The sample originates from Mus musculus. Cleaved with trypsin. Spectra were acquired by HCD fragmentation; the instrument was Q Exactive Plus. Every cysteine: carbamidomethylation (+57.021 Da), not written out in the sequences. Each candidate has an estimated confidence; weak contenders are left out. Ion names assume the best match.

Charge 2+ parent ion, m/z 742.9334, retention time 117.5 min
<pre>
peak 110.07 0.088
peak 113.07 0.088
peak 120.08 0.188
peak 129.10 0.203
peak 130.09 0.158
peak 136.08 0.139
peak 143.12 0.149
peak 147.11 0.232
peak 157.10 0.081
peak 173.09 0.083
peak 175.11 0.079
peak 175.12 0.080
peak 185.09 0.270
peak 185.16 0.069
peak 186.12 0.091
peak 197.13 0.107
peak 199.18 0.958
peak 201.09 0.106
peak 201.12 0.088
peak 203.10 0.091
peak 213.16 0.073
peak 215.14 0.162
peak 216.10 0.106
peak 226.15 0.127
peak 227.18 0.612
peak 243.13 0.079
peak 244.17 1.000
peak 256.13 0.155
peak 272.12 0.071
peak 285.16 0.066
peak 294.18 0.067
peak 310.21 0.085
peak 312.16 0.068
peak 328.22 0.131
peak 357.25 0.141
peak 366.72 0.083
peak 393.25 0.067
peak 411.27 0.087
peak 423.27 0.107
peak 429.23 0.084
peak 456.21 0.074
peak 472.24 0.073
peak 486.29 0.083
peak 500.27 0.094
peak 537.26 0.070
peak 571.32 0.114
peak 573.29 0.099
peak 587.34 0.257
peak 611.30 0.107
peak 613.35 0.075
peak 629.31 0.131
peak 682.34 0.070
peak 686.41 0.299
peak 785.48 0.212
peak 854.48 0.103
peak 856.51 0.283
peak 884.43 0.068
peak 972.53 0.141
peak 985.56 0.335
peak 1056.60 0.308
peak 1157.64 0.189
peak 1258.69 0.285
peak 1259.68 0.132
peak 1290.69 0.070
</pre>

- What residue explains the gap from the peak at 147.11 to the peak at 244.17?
  The residue mass of proline (P) is 97.05, which matches the gap of 97.06.

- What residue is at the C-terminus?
  Lysine, symbol K.

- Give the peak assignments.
  147.11 (y1); 244.17 (y2); 357.25 (y3); 486.29 (y4); 587.34 (y5); 686.41 (y6); 785.48 (y7); 856.51 (y8); 985.56 (y9); 1056.60 (y10); 1157.64 (y11); 1258.69 (y12); 227.18 (b2); 328.22 (b3); 129.10 (y1-18); 130.09 (y1-17); 226.15 (y2-18); 310.21 (b3-18); 199.18 (a2); 173.09 (int. TA); 185.09 (int. TT-18); 197.13 (int. LT-18); 201.09 (int. AE); 201.12 (int. VT); 203.10 (int. TT); 215.14 (int. LT); 243.13 (int. EI); 272.12 (int. AEA); 429.23 (int. VVTE)

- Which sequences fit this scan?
  LLTTAEAVVTEIPK
P(correct): 0.99
Competing matches: none in contention